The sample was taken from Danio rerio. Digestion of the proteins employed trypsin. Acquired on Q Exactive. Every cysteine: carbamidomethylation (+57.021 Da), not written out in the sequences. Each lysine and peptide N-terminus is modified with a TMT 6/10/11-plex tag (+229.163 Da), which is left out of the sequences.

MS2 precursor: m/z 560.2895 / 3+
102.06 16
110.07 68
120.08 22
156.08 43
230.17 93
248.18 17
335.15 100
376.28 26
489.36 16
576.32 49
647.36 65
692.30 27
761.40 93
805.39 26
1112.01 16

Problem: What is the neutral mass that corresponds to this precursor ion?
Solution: 1677.847 Da, calculated as (m/z − 1.00728) × 3.

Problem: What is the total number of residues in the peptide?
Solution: Residue count: 13.

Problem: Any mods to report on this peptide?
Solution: No reportable modification.

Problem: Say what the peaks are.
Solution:
335.15 → y2
692.30 → y5
805.39 → y6
576.32 → b4
647.36 → b5
761.40 → b6
102.06 → imm. E
230.17 → cleaved tag

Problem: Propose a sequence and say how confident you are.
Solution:
1) ASSTANIILEDCR	99%

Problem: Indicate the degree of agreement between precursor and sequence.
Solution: A theoretical m/z of 560.2926 puts the error at -5.5 ppm.

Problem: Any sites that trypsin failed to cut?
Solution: Count: 0.

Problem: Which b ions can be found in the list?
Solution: b4, b5 and b6.

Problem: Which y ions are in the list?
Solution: y2, y5 and y6.